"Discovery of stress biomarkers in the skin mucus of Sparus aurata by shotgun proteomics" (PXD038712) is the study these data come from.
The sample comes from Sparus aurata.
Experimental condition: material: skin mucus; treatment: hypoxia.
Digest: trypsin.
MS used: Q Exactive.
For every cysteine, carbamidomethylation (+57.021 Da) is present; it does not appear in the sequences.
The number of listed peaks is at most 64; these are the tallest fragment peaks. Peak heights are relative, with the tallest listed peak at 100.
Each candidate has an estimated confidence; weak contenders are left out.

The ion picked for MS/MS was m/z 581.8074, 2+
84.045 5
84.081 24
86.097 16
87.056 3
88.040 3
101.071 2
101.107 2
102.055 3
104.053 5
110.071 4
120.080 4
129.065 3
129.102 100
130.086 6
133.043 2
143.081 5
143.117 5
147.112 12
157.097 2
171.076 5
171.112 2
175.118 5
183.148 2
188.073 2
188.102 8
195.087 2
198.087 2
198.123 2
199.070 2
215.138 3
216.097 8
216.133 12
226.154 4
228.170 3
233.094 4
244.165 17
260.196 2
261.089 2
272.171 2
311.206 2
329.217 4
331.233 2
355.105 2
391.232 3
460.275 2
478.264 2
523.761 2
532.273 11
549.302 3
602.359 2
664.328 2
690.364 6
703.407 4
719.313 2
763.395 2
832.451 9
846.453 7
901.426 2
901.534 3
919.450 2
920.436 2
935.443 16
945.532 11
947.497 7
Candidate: VKGDVDASFPK
Confidence in the match: almost certain, 99%
Competing matches: none close
Modifications: none | Monoisotopic mass: 1161.6030 Da | Mass error: -2.4 ppm | Share of listed intensity explained: 54% | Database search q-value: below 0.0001 | From protein: AHNAK nucleoprotein (AHNAK, A0A671VWS5) | Protein positions: 1943-1953 | Neutral mass: 1161.600 Da
Interpreted peaks:
imm(K-NH3): 84.08
imm(D): 88.04
imm(K): 101.11
imm(F): 120.08
y1-H2O+: 129.10
y1-NH3+: 130.09
y1+: 147.11
y2-H2O+: 226.15
b2+: 228.17
y2+: 244.17
y3+: 391.23
y4+: 478.26
y10-NH3++: 523.76
y10++: 532.27
y5+: 549.30
y6+: 664.33
y7+: 763.40
b9+: 919.45
y9+: 935.44
Probable co-eluting peptide: SKIETNLVTR (2+, m/z 580.84): y1+ 175.12, b2+ 216.13, b3+ 329.22, y5+ 602.36, y6+ 703.41, y7+ 832.45, y8+ 945.53